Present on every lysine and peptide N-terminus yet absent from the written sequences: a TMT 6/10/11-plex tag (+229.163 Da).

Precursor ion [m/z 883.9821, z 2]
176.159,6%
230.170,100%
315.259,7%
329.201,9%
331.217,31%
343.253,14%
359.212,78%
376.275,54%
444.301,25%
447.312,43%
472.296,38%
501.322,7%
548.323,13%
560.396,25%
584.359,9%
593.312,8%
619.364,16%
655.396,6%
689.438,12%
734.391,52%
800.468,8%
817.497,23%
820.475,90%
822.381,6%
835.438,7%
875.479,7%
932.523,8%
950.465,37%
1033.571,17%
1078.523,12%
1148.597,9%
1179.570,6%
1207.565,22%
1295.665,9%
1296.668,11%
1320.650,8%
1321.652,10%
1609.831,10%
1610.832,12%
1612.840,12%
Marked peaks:
230.170,intact tag
359.212,b1
376.275,y1
734.391,b4
447.312,y2
472.296,b2
950.465,b6
331.217,a1
444.301,a2
560.396,y3
817.497,y5
1207.565,b8
1033.571,y7
619.364,b3
689.438,y4
1078.523,b7
1296.668,y9 iso1
1321.652,b9 iso1
1148.597,y8
1295.665,y9
932.523,y6
800.468,y5-NH3
1320.650,b9
835.438,b5
1179.570,a8
Best candidate: EIFDTDQEIAK
Confidence in the match: secure
Runners-up: none close
Chemical formula: C73[13C]8H129N15[15N]2O26
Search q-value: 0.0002
Protein match: GEO01805p1 (SkpB, Q7KJ69)
Residues: 12-22
Residues whose order the peaks leave open: none

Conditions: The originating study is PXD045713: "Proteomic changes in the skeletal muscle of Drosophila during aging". Derived from Drosophila melanogaster. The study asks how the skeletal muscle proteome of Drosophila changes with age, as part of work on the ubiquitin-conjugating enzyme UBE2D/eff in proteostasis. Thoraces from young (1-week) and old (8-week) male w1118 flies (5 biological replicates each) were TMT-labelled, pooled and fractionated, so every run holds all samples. Recorded for this sample: run type: fraction series; strain: w1118; material: thorax (skeletal muscle), male; mixed conditions: age 1 week and 8 weeks; fraction: 5. The enzyme used for digestion was trypsin. Mass spectrometer: Orbitrap Fusion. Fragmentation method: HCD.